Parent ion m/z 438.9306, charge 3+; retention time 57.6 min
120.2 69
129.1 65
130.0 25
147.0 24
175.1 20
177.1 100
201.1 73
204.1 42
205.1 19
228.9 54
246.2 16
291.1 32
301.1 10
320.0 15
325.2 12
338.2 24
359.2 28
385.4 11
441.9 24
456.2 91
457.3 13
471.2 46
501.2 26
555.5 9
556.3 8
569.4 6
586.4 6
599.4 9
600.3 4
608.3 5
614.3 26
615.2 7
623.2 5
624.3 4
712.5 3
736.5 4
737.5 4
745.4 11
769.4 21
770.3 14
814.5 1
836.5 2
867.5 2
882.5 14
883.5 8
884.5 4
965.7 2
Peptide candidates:
1. GFDILGLKPVQK - 99%
Calculated mass: 1313.7707 Da; Precursor error: -0.6 ppm; Matched intensity: 43%; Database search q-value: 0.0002; Order not shown by the fragments: G1-D3, P9-Q11
Assignments: Imm-F at 120.2, y1-H2O at 129.1, y1 at 147.0, a2 at 177.1, b3 at 320.0, b7^2 at 359.2, y7^2 at 385.4, y8^2 at 441.9, y4 at 471.2, y5 at 599.4, y5 M+1 at 600.3, y6 at 712.5, y7 at 769.4, y8 at 882.5, y8 M+1 at 883.5

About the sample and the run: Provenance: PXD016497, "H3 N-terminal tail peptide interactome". In terms of species, the sample is from Xenopus laevis. Conditions of this sample: material: egg extract; extract: biotinylated H3.3 N-terminal tail peptide pull-down, streptavidin beads. Cleaved with trypsin. Tandem mass spectra were obtained on Orbitrap Fusion by means of HCD fragmentation. Fragment m/z values are accurate only to about 0.5.